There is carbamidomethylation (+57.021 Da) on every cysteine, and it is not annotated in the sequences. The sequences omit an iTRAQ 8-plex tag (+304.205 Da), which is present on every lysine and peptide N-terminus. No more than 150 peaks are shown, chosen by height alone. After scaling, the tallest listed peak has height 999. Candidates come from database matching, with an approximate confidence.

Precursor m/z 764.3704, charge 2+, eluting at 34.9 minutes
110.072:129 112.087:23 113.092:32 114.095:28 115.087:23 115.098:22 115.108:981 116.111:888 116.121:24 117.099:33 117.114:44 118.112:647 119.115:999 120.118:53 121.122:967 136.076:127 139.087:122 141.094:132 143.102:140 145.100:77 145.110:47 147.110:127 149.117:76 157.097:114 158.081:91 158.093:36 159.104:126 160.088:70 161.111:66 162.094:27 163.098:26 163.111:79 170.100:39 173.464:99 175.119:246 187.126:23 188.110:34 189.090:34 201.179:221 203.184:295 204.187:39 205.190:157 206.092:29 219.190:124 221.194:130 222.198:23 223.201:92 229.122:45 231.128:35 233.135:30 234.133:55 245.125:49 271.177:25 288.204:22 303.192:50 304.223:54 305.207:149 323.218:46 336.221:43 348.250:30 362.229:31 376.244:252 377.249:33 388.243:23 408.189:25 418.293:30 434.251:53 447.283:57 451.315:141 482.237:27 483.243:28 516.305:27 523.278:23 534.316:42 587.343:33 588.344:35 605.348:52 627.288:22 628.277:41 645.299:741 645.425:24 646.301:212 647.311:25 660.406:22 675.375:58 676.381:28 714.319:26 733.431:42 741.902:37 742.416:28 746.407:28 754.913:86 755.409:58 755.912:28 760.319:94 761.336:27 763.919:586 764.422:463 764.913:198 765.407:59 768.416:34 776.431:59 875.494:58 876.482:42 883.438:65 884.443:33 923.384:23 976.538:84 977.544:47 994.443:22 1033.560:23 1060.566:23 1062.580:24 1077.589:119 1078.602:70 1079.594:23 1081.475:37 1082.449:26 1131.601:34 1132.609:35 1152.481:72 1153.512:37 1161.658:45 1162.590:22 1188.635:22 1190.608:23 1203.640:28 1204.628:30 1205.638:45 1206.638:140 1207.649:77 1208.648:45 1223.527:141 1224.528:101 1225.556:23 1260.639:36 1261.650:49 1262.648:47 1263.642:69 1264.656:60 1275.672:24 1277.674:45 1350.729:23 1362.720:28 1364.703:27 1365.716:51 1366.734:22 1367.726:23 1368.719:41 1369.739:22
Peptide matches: {"AASAYN[+0.9840]YGYSR": 0.99}
Mods: deamidation on N6
Calculated monoisotopic mass: 1526.7308 Da
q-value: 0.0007
Order taken from the database: G8-S10
Identified fragments: 112.09 -> immonium R-NH3, 115.11 -> reporter, 116.11 -> reporter, 116.12 -> reporter, 117.11 -> reporter, 118.11 -> reporter, 119.12 -> reporter, 120.12 -> reporter, 121.12 -> reporter, 136.08 -> immonium Y, 158.09 -> y1-NH3, 175.12 -> y1, 245.13 -> y2-NH3, 348.25 -> a1, 376.24 -> b1, 377.25 -> b1 iso1, 408.19 -> y3-NH3, 447.28 -> b2, 482.24 -> y4, 516.31 -> b3-H2O, 534.32 -> b3, 587.34 -> b4-H2O, 605.35 -> b4, 627.29 -> y5-H2O, 628.28 -> y5-NH3, 645.30 -> y5, 646.30 -> y5 iso1, 760.32 -> y6, 768.42 -> b5, 883.44 -> b6, 884.44 -> b6 iso1, 923.38 -> y7, 1081.48 -> y9, 1152.48 -> y10

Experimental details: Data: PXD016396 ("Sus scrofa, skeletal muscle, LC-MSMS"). Sample organism: Sus scrofa domesticus. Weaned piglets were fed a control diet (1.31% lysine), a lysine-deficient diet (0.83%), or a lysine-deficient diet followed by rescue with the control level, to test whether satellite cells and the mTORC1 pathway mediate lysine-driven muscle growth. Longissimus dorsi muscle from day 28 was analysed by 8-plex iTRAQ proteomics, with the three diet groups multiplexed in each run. Sample conditions: run type: fraction series; strain: Duroc x Landrace x Large White crossbred; material: longissimus dorsi skeletal muscle; multiplexed diets: control (1.31% lysine), lysine deficiency (0.83% lysine), lysine rescue, pooled reference; fraction: 10. Peptides were generated by digestion with trypsin. Tandem mass spectra were obtained on Orbitrap Fusion by means of HCD fragmentation.